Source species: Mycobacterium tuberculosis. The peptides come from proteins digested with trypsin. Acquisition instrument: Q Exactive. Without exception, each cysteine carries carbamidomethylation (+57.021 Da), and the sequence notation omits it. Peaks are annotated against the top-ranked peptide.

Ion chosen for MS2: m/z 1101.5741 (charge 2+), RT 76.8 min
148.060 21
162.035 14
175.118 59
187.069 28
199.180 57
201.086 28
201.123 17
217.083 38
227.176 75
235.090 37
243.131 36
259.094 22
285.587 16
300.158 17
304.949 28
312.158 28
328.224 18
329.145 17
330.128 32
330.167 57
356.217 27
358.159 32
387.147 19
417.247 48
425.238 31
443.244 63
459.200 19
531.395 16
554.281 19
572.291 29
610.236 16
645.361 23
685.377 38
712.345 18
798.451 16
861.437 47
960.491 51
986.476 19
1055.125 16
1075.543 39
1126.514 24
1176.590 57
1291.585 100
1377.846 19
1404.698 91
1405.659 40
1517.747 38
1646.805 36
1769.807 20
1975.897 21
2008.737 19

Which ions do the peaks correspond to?
- 175.118: y(1) +R
- 417.247: y(3) +LE
- 645.361: y(5) +LD
- 861.437: y(7) +SE
- 960.491: y(8) +V
- 1075.543: y(9) +D
- 1176.590: y(10) +T
- 1291.585: y(11) +D
- 1404.698: y(12) +L
- 1517.747: y(13) +L
- 1646.805: y(14) +E
- 227.176: b(2) +IL
- 328.224: b(3) +T
- 443.244: b(4) +D
- 685.377: b(6) +IE
- 798.451: b(7) +L
- 425.238: b(4)-H2O
- 199.180: a(2)
- 217.083: internal TD
- 312.158: internal LTD-H2O
- 330.167: internal LTD
- 356.217: internal IEL
- 358.159: internal DIE

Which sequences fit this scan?
ILTDIELLDTDVSELDLER
Reliability: 99%
Other possibilities: none in contention

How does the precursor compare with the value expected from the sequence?
The calculated m/z comes out at 1101.5730, for an error of +1.0 ppm.